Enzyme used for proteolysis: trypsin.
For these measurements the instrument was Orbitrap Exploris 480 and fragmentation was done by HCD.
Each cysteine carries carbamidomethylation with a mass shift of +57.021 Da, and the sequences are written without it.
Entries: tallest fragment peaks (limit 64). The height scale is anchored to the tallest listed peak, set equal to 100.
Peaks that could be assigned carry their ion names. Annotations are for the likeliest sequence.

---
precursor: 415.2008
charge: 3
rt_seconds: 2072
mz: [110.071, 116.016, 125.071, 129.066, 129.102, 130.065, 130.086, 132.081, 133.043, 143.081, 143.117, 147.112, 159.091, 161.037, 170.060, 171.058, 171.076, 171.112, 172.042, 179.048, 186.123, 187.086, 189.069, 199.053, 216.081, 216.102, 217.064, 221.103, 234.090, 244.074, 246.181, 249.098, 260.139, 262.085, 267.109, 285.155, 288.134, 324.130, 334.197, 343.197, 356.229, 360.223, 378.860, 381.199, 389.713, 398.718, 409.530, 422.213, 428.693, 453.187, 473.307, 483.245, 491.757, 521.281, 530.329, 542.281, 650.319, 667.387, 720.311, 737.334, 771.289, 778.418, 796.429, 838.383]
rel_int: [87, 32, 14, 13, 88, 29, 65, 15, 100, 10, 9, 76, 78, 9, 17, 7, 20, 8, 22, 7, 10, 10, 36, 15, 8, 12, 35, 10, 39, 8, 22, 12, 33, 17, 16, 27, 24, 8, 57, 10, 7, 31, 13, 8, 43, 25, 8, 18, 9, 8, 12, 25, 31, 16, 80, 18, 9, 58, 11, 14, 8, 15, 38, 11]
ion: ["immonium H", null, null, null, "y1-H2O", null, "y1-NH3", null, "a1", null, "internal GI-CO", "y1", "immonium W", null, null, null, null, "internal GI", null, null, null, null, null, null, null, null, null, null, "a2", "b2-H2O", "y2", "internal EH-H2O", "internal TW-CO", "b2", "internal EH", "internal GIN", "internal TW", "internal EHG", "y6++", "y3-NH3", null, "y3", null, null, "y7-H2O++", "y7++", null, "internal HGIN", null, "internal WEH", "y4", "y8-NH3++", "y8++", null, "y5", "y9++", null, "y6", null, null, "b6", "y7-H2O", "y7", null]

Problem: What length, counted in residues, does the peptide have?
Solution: A total of 10 residues.

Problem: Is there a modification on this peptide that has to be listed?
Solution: No, nothing to report.

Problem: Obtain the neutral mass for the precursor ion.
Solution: It comes to 1242.581 Da, via (m/z − 1.00728) × 3.

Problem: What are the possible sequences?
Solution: CTWEHGINVK (prob. 0.99)

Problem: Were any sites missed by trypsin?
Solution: No.

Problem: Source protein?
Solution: BnaA04g25150D protein (BnaA04g25150D, A0A078GZ46, Brassica napus), residues 70 to 79 (other genes whose proteins hold it: 1).